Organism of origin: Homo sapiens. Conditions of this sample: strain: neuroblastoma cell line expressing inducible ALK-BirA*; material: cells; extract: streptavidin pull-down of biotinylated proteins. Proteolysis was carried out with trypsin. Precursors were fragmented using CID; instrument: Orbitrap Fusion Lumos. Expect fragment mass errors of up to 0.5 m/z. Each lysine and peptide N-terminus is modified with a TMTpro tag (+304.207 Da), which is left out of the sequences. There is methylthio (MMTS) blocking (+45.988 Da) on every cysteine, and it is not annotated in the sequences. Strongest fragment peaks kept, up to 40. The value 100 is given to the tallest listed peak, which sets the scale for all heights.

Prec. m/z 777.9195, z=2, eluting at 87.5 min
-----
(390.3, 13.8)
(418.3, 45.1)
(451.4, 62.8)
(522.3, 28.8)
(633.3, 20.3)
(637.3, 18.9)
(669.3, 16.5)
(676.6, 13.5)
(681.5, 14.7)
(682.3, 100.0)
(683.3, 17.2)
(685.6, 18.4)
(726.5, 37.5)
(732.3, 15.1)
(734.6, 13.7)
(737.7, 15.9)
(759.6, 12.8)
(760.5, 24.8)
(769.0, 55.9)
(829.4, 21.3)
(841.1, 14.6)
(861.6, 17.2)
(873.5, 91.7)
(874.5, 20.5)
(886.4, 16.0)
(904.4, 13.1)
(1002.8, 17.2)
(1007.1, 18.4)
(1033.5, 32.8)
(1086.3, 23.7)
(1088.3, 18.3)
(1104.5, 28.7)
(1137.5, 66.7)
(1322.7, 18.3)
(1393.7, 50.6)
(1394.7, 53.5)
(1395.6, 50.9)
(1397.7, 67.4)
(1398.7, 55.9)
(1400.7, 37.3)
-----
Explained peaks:
y1 +K	451.4
y2 +A	522.3
y4 +GF	726.5
y5 +F	873.5
y7 +CD	1137.5
b1 +I	418.3
b3 +CD	682.3
b4 +F	829.4
b5 +G	886.4
b6 +F	1033.5
b7 +A	1104.5
a1	390.3
parent-H2O++	769.0
b3 isotope	683.3
y5 isotope	874.5
Sequence: ICDFGFAK, confident
Elemental formula: C59[13C]14H113N11[15N]4O17S2; Mass error: +0.8 ppm; Bonds covered: 6 of 7; Order not fixed by the main ion series: C2-D3